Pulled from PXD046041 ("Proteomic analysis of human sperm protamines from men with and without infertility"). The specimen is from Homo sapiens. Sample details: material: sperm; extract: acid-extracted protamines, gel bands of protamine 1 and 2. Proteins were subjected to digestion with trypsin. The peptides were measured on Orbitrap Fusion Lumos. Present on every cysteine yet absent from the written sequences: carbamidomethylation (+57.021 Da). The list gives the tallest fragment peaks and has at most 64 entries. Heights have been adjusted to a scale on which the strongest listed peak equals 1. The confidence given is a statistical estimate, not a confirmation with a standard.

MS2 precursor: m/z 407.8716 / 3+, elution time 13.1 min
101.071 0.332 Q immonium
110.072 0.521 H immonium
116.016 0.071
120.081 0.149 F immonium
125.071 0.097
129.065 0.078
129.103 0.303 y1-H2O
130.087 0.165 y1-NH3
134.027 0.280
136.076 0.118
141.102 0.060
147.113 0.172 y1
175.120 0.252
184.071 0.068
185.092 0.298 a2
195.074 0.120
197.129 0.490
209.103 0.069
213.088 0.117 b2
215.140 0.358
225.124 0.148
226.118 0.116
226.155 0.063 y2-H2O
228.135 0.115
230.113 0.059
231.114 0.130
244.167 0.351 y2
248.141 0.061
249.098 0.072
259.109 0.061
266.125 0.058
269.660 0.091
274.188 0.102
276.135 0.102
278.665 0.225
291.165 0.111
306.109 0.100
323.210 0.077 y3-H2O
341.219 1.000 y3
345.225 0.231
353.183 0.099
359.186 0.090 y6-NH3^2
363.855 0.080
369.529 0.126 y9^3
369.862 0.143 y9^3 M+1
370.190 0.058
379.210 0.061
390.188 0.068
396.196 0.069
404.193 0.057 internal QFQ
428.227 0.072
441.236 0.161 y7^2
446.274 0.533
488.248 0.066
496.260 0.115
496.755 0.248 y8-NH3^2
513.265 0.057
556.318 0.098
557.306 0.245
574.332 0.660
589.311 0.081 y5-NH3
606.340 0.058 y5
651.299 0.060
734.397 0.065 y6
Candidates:
1. DPQFQQHPPK: confident
Mods: none
Precursor mass error: -0.7 ppm
Share of listed intensity explained: 43%
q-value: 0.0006
Source protein: Isoform 3 of Calcium-binding tyrosine phosphorylation-regulated protein (CABYR, O75952-3)
Residues: 232-241
Order not shown by the fragments: Q6-H7